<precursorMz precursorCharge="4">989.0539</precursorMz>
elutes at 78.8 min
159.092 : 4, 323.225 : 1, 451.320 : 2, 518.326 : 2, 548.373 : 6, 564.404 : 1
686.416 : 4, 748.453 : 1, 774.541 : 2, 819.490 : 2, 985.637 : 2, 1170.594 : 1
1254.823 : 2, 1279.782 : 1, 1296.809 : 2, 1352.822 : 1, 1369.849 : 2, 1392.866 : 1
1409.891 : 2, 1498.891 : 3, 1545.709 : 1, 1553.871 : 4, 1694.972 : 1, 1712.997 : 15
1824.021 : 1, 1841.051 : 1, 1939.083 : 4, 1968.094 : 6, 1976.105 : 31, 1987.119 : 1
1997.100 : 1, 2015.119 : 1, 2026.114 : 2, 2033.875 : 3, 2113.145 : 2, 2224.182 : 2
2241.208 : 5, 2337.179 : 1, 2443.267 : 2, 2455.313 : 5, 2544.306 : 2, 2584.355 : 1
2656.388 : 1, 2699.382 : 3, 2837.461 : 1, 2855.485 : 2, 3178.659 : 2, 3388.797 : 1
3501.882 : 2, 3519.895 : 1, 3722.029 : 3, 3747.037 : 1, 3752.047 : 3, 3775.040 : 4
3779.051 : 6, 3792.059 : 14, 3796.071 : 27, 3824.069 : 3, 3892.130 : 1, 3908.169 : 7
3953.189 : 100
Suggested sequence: (tmtpro)-RRPTPATLVLTSDQSSPEVDEDRIPNPLLK(tmtpro) [firm]
Modifications: a TMTpro tag on the N-terminus and a TMTpro tag on K30 | Calculated mass: 3952.1879 Da | Precursor mass error: -0.3 ppm | Share of listed intensity explained: 55% | Source protein: Protein phosphatase 1 regulatory subunit 1A (Ppp1r1a, P19103) | Protein's organism: Rattus norvegicus | Neutral mass: 3952.186 Da
Explained peaks:
- prec, 3953.19
- b13, 1713.00
- b18, 2241.21
- b20, 2455.31
- y14, 1939.08
- y10, 1498.89
- b22, 2699.38
- y8, 1254.82
- b23, 2855.49
- y1, 451.32
- b18-NH3, 2224.18
- y6, 985.64
- b9, 1296.81
- y16, 2113.15
- y20, 2544.31
- b10, 1409.89
- y4, 774.54
- y15, 2026.11
- y9, 1369.85
- y19, 2443.27
- b16, 2015.12
- b9-NH3, 1279.78
- b21, 2584.36
- b13-H2O, 1694.97
- b23-H2O, 2837.46
- b14-NH3, 1824.02
- b14, 1841.05
- a16, 1987.12
- b16-H2O, 1997.10
- b10-NH3, 1392.87
- y2, 564.40
- y9-NH3, 1352.82

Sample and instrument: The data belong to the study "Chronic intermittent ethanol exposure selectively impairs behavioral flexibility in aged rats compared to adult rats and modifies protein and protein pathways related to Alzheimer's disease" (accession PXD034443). The sample derives from Rattus norvegicus. The sample: material: hippocampus; time: young adult (8 weeks old at start); tmt mix: ethanol gavage and water gavage rats; fraction: 6. Protein digestion was performed with trypsin. Measured on Q Exactive HF.